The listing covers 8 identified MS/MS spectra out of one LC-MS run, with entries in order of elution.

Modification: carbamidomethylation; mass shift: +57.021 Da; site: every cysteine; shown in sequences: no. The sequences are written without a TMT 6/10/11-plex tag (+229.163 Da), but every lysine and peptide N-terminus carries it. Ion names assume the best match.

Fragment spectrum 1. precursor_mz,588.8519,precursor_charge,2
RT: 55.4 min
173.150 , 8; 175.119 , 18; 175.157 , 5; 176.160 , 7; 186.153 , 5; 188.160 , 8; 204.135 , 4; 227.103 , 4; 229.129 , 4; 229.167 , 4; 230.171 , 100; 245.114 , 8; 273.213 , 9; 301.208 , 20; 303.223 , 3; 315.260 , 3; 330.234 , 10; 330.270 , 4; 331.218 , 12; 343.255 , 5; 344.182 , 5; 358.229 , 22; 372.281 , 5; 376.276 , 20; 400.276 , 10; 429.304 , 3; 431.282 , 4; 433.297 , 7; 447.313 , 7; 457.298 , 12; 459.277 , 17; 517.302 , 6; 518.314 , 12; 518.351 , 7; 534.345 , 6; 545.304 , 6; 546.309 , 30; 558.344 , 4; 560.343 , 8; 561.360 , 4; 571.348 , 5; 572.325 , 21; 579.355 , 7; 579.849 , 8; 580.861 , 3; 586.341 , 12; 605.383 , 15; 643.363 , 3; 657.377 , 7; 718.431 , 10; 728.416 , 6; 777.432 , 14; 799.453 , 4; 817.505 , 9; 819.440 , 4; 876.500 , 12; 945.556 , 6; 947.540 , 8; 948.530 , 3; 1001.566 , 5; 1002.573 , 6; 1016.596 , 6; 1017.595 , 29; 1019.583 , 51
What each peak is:
ion	m/z
y1 +K	376.276
y2 +G	433.297
y3 +T	534.345
y4 +A	605.383
y6 +GD	777.432
y7 +V	876.500
b1 +A	301.208
b2 +V	400.276
b3 +G	457.298
b4 +D	572.325
b5 +A	643.363
a1	273.213
a2	372.281
a3	429.304
p-18^2+	579.849
intact tag	230.171
Proposed peptide: AVGDATGK, high, 99%

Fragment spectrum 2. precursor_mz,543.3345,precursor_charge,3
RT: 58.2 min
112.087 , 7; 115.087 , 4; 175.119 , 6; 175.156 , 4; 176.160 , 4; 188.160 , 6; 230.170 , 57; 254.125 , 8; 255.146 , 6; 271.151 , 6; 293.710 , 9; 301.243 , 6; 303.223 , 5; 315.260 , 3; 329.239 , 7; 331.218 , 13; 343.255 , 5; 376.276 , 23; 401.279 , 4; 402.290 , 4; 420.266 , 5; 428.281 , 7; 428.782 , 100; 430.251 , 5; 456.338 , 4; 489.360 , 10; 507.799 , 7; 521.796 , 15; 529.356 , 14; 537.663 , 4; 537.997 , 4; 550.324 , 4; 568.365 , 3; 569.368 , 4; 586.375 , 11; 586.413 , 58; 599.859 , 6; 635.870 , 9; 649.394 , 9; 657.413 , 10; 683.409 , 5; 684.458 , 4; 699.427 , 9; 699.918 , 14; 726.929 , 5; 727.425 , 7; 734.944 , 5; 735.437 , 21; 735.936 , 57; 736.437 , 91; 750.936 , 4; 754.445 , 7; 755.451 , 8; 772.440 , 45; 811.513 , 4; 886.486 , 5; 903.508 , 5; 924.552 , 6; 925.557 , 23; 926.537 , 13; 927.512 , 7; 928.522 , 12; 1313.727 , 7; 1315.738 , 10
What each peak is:
ion	m/z
y1 +K	376.276
y2 +L	489.360
y3 +P	586.413
y3^2+	293.710
y5^2+ +NR	428.782
y8^2+ +GAN(+0.98)	550.324
y9^2+ +V	599.859
y10^2+ +V	649.394
b1 +T	331.218
b3 +VV	529.356
b4 +G	586.375
b5 +A	657.413
b6 +N(+0.98)	772.440
b7 +N	886.486
b8^2+ +R	521.796
y5-17^2+	420.266
b4-18	568.365
a1	303.223
a2	402.290
p-17^3+	537.663
internal NR	271.151
imm. R-17	112.087
intact tag	230.170
p-17^3+ isotope	537.997
Proposed peptide: TVVGAN(+0.98)NRPLK, high, 98%

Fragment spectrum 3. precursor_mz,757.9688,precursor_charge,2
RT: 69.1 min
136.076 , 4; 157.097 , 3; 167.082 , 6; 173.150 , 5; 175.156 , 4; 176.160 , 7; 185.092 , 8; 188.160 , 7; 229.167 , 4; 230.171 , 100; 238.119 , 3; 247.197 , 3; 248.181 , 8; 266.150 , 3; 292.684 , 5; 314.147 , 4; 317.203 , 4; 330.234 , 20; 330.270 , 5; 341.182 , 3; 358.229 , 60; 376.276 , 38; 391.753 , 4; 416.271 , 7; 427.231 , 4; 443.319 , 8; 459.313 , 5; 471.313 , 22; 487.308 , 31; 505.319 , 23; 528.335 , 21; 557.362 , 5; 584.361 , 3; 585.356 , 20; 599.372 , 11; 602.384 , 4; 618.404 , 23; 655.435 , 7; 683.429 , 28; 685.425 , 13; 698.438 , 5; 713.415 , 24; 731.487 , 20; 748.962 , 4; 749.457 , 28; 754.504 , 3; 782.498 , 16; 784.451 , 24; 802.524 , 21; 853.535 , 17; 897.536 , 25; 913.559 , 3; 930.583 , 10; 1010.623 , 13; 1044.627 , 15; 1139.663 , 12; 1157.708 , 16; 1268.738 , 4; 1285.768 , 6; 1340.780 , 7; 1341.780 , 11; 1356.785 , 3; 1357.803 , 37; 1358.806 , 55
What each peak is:
ion	m/z
y1 +K	376.276
y2 +E	505.319
y3 +L	618.404
y4 +L	731.487
y5 +A	802.524
y6 +Q	930.583
y7 +N	1044.627
y8 +L	1157.708
b1 +Q	358.229
b2 +L	471.313
b3 +N	585.356
b4 +Q	713.415
b5 +A	784.451
b6 +L	897.536
b7 +L	1010.623
b8 +E	1139.663
y2-18	487.308
y6-17	913.559
a1	330.234
a2	443.319
a3	557.362
a4	685.425
p-18^2+	748.962
p-17^2+	749.457
internal NQA	314.147
internal LNQA	427.231
intact tag	230.171
Proposed peptide: QLNQALLEK, high, 99%

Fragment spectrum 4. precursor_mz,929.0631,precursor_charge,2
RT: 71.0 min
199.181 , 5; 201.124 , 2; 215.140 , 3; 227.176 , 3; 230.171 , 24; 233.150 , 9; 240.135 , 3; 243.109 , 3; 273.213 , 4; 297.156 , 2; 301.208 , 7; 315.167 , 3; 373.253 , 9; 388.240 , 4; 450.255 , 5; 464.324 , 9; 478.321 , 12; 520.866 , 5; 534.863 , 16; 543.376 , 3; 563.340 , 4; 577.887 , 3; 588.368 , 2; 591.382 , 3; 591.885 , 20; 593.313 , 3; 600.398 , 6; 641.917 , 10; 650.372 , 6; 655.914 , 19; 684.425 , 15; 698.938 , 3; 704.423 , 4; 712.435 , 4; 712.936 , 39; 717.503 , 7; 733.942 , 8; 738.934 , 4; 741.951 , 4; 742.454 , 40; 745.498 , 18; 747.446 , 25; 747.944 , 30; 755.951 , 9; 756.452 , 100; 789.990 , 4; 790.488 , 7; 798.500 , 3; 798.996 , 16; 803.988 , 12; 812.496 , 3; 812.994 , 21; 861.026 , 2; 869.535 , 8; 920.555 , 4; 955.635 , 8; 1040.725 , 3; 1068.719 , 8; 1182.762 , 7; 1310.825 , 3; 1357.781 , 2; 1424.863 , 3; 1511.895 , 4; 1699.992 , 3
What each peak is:
ion	m/z
y2 +LT	233.150
b1 +A	301.208
b2 +S	388.240
b3 +K	745.498
b5 +PL	955.635
b6 +L	1068.719
b7 +N	1182.762
b7^2+	591.885
b8 +Q	1310.825
b8^2+	655.914
b9^2+ +G	684.425
b10 +G	1424.863
b10^2+	712.936
b11 +S	1511.895
b11^2+	756.452
b12^2+ +I	812.994
b13^2+ +L	869.535
y2-18	215.140
b10-17^2+	704.423
b11-18^2+	747.446
b11-17^2+	747.944
b12-18^2+	803.988
b13-17^2+	861.026
a1	273.213
a3	717.503
a6	1040.725
p-17^2+	920.555
internal LL-28	199.181
internal SI	201.124
internal LL	227.176
internal NQ	243.109
internal GGSI	315.167
intact tag	230.171
Proposed peptide: ASKPLLNQGGSILT, high, 99%

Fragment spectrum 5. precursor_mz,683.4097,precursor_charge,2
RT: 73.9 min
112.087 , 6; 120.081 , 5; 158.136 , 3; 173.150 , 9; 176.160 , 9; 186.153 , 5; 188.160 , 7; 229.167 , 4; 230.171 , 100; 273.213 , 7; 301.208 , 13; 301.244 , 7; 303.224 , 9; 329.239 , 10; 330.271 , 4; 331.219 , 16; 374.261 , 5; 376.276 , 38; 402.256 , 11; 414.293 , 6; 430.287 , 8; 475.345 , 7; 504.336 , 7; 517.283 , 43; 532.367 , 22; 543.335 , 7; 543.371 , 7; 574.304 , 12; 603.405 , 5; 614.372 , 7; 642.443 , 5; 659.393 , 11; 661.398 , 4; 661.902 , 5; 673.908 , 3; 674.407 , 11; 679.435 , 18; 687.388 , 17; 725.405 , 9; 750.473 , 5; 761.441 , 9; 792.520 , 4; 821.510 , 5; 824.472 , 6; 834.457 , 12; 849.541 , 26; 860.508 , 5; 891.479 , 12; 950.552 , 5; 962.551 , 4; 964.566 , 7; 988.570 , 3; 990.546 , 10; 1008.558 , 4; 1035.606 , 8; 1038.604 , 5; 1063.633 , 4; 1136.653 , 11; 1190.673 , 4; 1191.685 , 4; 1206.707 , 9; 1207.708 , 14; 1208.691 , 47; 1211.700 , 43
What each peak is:
ion	m/z
y1 +K	376.276
y2 +V	475.345
y3 +G	532.367
y4 +F	679.435
y5 +L	792.520
y6 +G	849.541
y7 +D	964.566
y8 +A	1035.606
b1 +T	331.219
b2 +A	402.256
b3 +D	517.283
b4 +G	574.304
b5 +L	687.388
b6 +F	834.457
b7 +G	891.479
b8 +V	990.546
a1	303.224
a2	374.261
a5	659.393
a8	962.551
p-18^2+	674.407
imm. F	120.081
intact tag	230.171
Proposed peptide: TADGLFGVK, high, 99%

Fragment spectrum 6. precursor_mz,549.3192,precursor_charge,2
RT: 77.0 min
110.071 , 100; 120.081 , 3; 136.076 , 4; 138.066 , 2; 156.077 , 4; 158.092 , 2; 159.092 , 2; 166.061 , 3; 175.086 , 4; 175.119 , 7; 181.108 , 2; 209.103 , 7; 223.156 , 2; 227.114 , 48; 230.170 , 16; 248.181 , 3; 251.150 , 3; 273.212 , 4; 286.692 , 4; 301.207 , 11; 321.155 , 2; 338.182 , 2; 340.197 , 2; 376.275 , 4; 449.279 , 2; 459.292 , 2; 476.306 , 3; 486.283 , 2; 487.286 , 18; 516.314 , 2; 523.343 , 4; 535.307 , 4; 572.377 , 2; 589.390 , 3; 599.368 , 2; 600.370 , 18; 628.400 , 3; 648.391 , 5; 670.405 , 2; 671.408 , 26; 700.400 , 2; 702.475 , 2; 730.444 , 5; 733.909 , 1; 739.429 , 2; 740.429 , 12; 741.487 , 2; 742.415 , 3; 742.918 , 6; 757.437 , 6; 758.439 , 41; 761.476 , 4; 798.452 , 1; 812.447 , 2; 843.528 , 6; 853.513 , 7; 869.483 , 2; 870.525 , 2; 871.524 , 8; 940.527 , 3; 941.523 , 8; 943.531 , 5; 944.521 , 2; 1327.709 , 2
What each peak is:
ion	m/z
y2 +HA	227.114
y3 +L	340.197
b1 +A	301.207
b2 +W	487.286
b3 +I	600.370
b4 +A	671.408
b5 +S	758.439
b6 +L	871.524
y2-18	209.103
b5-18	740.429
b6-18	853.513
a1	273.212
a2	459.292
a3	572.377
a5	730.444
a6	843.528
internal LH-28	223.156
internal LH	251.150
internal SLH	338.182
imm. H	110.071
imm. W	159.092
intact tag	230.170
Proposed peptide: AWIASLHA, high, 99%

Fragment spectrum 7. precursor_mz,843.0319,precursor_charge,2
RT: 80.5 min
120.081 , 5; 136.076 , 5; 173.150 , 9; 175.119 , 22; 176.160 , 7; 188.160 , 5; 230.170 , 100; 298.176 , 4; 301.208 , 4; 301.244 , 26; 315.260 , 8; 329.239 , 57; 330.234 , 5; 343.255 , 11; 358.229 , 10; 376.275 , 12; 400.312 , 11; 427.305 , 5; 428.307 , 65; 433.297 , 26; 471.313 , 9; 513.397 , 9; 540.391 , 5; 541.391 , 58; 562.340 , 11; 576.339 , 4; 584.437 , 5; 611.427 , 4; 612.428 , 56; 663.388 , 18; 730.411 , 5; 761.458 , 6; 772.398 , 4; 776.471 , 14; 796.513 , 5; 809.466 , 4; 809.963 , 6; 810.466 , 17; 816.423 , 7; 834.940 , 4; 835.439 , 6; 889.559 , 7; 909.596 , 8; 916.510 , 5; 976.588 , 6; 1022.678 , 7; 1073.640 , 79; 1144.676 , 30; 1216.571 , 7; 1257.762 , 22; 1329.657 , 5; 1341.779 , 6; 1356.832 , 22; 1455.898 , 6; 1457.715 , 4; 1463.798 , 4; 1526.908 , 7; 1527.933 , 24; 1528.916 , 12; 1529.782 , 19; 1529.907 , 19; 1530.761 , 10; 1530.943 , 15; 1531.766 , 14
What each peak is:
ion	m/z
y1 +K	376.275
y2 +G	433.297
y3 +E	562.340
y4 +T	663.388
y5 +L	776.471
y6 +L	889.559
y7 +S	976.588
y8 +P	1073.640
y9 +A	1144.676
y10 +I	1257.762
y11 +V	1356.832
b1 +V	329.239
b2 +V	428.307
b3 +I	541.391
b4 +A	612.428
b6 +PS	796.513
b7 +L	909.596
b8 +L	1022.678
a1	301.244
a2	400.312
a3	513.397
a4	584.437
internal PSL	298.176
intact tag	230.170
Proposed peptide: VVIAPSLLTEGK, high, 99%

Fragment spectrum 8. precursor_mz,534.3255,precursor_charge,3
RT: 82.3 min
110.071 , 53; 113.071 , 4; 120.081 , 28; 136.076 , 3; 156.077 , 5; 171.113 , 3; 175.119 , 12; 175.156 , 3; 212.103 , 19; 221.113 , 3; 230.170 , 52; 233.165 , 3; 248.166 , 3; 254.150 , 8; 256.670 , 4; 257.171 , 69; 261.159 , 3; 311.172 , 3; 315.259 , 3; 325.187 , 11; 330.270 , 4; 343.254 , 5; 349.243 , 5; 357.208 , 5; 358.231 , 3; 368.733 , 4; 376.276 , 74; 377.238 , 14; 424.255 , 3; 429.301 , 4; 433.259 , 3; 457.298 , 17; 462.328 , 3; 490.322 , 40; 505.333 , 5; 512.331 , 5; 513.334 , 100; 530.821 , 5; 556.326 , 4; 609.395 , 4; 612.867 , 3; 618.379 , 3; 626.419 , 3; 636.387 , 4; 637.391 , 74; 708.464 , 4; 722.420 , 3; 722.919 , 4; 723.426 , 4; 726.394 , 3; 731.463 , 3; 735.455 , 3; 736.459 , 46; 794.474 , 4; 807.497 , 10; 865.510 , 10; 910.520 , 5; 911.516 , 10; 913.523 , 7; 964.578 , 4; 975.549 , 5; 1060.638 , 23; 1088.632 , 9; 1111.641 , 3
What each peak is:
ion	m/z
y1 +K	376.276
y2 +H	513.334
y2^2+	257.171
y3 +I	626.419
y5 +D(-18.01)A	794.474
y6 +A	865.510
y6^2+	433.259
y7 +V	964.578
y8 +F	1111.641
y8^2+	556.326
y9^2+ +L	612.867
b1 +F	377.238
b2 +L	490.322
b3 +F	637.391
b4 +V	736.459
b5 +A	807.497
b7 +D(-18.01)A	975.549
b8 +I	1088.632
y6-18^2+	424.255
a2	462.328
a3	609.395
a4	708.464
a8	1060.638
internal VA	171.113
internal LF-28	233.165
internal LF	261.159
imm. H	110.071
imm. F	120.081
intact tag	230.170
Proposed peptide: FLFVAD(-18.01)AIHK, fairly high, 90%

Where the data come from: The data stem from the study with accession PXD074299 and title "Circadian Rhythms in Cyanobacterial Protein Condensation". The sample originates from Synechococcus elongatus PCC 7942 = FACHB-805. The study asks how the circadian clock controls glycogen metabolism in the cyanobacterium Synechococcus elongatus PCC 7942, focusing on rhythmic condensation of glycogen synthase GlgA. Cells collected at dawn and dusk were separated into insoluble pellet and soluble supernatant fractions, and their proteomes were compared by TMT-labelled quantitative proteomics. Digest: trypsin. The instrument in this experiment was Orbitrap Fusion Lumos; ions were fragmented by HCD.